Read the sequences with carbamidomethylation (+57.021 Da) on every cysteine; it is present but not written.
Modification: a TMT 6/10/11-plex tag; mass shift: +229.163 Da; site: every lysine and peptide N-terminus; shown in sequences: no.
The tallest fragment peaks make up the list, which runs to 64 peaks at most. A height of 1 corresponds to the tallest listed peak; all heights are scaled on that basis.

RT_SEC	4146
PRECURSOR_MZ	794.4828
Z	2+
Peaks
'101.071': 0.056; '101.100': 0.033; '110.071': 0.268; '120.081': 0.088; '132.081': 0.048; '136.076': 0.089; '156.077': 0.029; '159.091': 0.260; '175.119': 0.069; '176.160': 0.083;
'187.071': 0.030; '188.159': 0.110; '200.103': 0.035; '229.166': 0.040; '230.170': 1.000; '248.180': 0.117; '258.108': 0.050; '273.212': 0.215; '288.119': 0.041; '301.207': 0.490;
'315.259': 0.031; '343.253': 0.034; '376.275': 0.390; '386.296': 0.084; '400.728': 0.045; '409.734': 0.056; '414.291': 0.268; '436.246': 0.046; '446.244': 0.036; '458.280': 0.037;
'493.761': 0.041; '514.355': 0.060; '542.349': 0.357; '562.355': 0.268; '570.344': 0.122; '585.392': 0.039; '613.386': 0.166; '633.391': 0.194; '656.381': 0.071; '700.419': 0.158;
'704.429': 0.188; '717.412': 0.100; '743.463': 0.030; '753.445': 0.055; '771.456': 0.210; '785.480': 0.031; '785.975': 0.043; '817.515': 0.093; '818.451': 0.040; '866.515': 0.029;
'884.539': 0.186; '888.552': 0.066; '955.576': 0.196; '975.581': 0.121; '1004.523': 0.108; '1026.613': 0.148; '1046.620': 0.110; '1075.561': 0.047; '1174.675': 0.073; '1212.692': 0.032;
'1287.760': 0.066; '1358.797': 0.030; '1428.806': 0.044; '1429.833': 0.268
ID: ALQASALAAWK (99%)
Mods: only the fixed ones; Elemental formula: C68[13C]8H124N16[15N]2O18; Precursor error: -2.5 ppm; Matched intensity: 71%; Backbone bonds with an ion: 10 of 10; Organism: Oreochromis niloticus
Explained peaks: 376.28 (y1), 562.36 (y2), 633.39 (y3), 704.43 (y4), 817.52 (y5), 888.55 (y6), 975.58 (y7), 1046.62 (y8), 1174.68 (y9), 1287.76 (y10), 301.21 (b1), 414.29 (b2), 542.35 (b3), 613.39 (b4), 700.42 (b5), 771.46 (b6), 884.54 (b7), 955.58 (b8), 1026.61 (b9), 1212.69 (b10), 753.45 (b6-18), 273.21 (a1), 386.30 (a2), 514.36 (a3), 585.39 (a4), 743.46 (a6), 785.48 (precursor-18^2), 785.98 (precursor-17^2), 200.10 (int. QA), 101.07 (imm(Q)), 159.09 (imm(W)), 230.17 (tag ion)

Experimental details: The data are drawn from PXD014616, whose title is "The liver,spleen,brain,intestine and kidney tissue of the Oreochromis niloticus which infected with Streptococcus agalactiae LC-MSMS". Sample origin: Oreochromis niloticus niloticus. Sample details: fraction: 10. The sample was digested using trypsin. MS/MS on Q Exactive, fragmentation by HCD.